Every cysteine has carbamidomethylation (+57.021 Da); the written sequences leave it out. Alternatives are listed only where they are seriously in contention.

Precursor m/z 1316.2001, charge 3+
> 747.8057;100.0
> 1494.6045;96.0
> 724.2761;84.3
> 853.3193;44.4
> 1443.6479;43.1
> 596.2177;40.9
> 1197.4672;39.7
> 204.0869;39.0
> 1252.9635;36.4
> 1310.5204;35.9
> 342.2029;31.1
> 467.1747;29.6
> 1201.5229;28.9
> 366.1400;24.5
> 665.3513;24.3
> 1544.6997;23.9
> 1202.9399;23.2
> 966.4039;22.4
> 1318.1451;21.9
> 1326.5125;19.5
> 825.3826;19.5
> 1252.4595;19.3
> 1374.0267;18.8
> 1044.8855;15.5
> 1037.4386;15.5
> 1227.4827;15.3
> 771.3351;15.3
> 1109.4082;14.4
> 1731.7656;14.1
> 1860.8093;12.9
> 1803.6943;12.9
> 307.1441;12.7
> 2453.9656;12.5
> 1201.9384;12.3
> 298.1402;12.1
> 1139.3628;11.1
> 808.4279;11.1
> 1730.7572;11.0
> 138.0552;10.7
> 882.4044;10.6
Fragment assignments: 307.1441 y2; 467.1747 y3; 596.2177 y4; 724.2761 y6; 853.3193 y7; 966.4039 y8; 1037.4386 y9; 1197.4672 y10; 1326.5125 y11; 1494.6045 y13; 747.8057 y13++; 1201.9384 y21++; 1252.4595 y22++; 342.2029 b3; 665.3513 b6; 825.3826 b7; 882.4044 b8; 1201.5229 b11; 1443.6479 b13; 1544.6997 b14; 1730.7572 b16; 1310.5204 p-NH3+++; 298.1402 int. PAE; 1252.9635 y22++ isotope; 1731.7656 b16 isotope
Match: LLDPPECGN[Deamidated]GFIETGEECDCGTPAECALEGAECCK
Match confidence: 95%
Modified residues: deamidation on N9 | Formula: C158H244N42O64S6 | Theoretical neutral mass: 3945.5454 Da | Cleavages seen: 18 of 34 | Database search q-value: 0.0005 | Organism: Mus musculus | Measured neutral mass: 3945.578 Da | Order not fixed by the main ion series: L1-D3, P4-E6, N9-F11, I12-E13, G15-E16, E17-T22, P23-A24, G30-A31, C34-K35

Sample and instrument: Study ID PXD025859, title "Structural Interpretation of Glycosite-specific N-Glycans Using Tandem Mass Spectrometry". Sample conditions: organism: Mus musculus; material: brain; treatment: untreated; extract: MAX glycopeptide enrichment. Protein cleavage by trypsin. MS2 spectra: HCD, acquired on Orbitrap Fusion Lumos.